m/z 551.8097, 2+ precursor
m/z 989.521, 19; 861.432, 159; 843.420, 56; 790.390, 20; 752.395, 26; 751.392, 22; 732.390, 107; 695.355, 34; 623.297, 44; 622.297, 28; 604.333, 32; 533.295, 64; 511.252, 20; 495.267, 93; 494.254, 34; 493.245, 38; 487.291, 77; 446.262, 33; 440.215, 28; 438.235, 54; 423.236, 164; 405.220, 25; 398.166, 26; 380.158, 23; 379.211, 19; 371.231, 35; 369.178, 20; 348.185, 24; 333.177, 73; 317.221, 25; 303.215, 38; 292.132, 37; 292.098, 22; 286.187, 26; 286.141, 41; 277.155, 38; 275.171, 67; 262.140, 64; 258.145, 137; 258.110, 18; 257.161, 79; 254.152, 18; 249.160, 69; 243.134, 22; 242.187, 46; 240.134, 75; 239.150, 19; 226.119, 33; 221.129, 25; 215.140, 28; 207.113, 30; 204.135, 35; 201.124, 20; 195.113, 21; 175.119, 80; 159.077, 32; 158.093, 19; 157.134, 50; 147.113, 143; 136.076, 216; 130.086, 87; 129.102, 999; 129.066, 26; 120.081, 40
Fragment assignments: 147.113 y1 +K | 262.140 y2 +D | 333.177 y3 +A | 446.262 y4 +L | 533.295 y5 +S | 604.333 y6 +A | 732.390 y8 +GA | 861.432 y9 +E | 989.521 y10 +K | 495.267 y10²⁺ | 242.187 b2 +IK | 371.231 b3 +E | 129.102 y1-H2O | 130.086 y1-NH3 | 258.145 y5-H2O²⁺ | 843.420 y9-H2O | 277.155 b6-NH3²⁺ | 258.110 internal-EGA
Peptide matches: {"IKEGAASLADK": "confident, 99%"}
Mods: none
Molecular formula: C47H83N13O17
Backbone bonds with an ion: 9 of 10
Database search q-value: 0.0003
Source protein: Ribonuclease H (rnhA, Q73K21)
Taxon: Treponema denticola
Precursor neutral mass: 1101.605 Da

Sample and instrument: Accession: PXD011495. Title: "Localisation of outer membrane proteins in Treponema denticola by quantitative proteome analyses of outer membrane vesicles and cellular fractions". Species of origin: Treponema denticola ATCC 35405. The proteins underwent trypsin digestion. Spectra were acquired by HCD fragmentation; the instrument was Q Exactive.